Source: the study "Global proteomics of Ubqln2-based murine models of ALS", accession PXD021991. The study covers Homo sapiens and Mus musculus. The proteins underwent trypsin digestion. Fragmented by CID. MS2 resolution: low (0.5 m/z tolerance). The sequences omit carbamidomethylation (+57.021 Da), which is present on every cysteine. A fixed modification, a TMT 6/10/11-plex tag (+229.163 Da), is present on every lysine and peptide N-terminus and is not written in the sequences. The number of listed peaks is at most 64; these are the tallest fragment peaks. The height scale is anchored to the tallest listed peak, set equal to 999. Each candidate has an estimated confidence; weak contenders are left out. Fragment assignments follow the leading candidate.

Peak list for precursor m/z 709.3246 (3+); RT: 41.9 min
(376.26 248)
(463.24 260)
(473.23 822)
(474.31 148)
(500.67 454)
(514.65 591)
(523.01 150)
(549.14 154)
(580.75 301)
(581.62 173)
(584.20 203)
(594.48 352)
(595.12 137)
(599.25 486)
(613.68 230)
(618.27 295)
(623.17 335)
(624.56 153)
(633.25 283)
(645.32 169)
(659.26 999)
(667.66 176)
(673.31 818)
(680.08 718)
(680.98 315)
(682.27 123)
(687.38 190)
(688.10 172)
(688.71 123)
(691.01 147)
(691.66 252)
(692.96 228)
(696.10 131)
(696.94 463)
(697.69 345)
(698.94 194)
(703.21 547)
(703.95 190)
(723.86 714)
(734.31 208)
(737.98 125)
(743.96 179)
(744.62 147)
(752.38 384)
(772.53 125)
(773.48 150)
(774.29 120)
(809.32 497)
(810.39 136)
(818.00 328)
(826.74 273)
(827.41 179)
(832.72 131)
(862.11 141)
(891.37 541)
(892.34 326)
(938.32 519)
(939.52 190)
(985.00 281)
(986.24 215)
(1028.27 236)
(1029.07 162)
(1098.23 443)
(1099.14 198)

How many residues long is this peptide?
Number of residues: 14.

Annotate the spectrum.
376.26 (y1), 463.24 (y2), 623.17 (y3), 680.08 (y4), 809.32 (y5), 938.32 (y6), 1098.23 (y7), 618.27 (y8²⁺), 691.66 (y9²⁺), 584.20 (b4), 891.37 (b6), 1028.27 (b7), 514.65 (b7²⁺), 594.48 (b8²⁺), 659.26 (b9²⁺), 723.86 (b10²⁺), 752.38 (b11²⁺), 703.21 (precursor-H2O³⁺), 680.98 (y4 iso1), 810.39 (y5 iso1), 892.34 (b6 iso1), 1029.07 (b7 iso1), 1099.14 (y7 iso1)

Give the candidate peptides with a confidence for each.
AGPECFHCEEGCSK
Reliability: 99%

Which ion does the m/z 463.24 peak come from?
m/z 463.24 is identified as y2, representing the last 2 residues (SK), charge 1+.